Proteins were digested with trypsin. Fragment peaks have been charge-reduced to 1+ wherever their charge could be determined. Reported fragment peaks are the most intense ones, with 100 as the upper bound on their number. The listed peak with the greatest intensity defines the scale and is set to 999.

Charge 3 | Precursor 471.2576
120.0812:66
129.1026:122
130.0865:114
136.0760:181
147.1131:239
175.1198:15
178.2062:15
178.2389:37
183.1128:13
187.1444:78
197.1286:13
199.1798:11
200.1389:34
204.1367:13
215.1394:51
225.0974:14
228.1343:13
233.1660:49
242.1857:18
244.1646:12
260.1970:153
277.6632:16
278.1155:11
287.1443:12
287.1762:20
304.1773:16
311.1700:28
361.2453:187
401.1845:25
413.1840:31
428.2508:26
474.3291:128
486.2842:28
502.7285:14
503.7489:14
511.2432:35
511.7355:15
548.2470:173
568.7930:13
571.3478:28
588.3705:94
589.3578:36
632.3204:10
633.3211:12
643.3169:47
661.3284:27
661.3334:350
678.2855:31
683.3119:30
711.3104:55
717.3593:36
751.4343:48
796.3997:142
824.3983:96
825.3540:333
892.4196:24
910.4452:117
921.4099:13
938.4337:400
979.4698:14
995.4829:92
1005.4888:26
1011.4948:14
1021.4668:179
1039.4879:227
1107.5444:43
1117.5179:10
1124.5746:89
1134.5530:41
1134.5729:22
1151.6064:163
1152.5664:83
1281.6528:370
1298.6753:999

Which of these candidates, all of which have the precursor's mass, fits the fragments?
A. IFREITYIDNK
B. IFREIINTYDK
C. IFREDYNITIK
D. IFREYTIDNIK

Which one? C, IFREDYNITIK.

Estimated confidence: near certain
Peak assignments: 147.11 -> y1 +K, 260.20 -> y2 +I, 361.25 -> y3 +T, 474.33 -> y4 +I, 588.37 -> y5 +N, 751.43 -> y6 +Y, 1151.61 -> y9 +RED, 1298.68 -> y10 +F, 661.33 -> b5, 824.40 -> b6 +Y, 938.43 -> b7 +N, 1152.57 -> b9 +IT, 129.10 -> y1-H2O, 130.09 -> y1-NH3, 242.19 -> y2-H2O, 571.35 -> y5-NH3, 1134.57 -> y9-NH3, 1281.65 -> y10-NH3, 643.32 -> b5-H2O, 921.41 -> b7-NH3, 1134.55 -> b9-H2O, 233.17 -> a2, 796.40 -> a6, 910.45 -> a7, 1124.57 -> a9, 187.14 -> int IT-CO, 197.13 -> int IT-H2O, 200.14 -> int NI-CO, 215.14 -> int IT, 228.13 -> int NI, 278.12 -> int YN, 304.18 -> int FR, 548.25 -> int FRED, 120.08 -> immonium F, 136.08 -> immonium Y